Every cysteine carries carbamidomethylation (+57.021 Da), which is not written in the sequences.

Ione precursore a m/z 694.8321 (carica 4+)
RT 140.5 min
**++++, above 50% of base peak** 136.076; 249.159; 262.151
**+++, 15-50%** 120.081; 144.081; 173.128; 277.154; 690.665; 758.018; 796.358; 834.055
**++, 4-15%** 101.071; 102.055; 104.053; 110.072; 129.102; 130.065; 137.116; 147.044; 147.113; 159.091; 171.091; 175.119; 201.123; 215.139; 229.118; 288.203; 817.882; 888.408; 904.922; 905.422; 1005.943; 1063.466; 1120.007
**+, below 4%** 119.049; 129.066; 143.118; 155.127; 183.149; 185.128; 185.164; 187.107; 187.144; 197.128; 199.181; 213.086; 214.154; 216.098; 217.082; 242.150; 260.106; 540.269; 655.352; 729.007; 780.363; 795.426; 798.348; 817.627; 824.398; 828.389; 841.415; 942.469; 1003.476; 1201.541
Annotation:
y1 175.12
y2 262.15
y17^3+ 729.01
y18^3+ 758.02
y19^3+ 796.36
y20^3+ 834.06
y21^3+ 888.41
b2 277.15
a2 249.16
internal-ID-CO 201.12
internal-ID 229.12
immonium E 102.06
immonium F 120.08
immonium Y 136.08
Plausible peptides:
- IYIDSNN[Deamidated]NPERFLRENPYYDSR (less likely, 30%)
- IYIDSN[Deamidated]NNPERFLRENPYYDSR (less likely, 25%)
- IYIDSNNN[Deamidated]PERFLRENPYYDSR (less likely, 20%)
- IYIDSNNNPERFLREN[Deamidated]PYYDSR (less likely, 10%)
Source protein: Clathrin heavy chain 1 (CLTC, Q00610)
Protein positions: 882-903
Organism: Homo sapiens
Measured neutral mass: 2775.299 Da

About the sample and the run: The sample comes from Homo sapiens. Sample conditions: material: prostate tissue (FFPE radical prostatectomy); extract: whole cell protein extract, SAX fractionated; method: Super-SILAC spike-in reference, Q Exactive. Digestion of the proteins employed trypsin. Tandem mass spectra were obtained by HCD.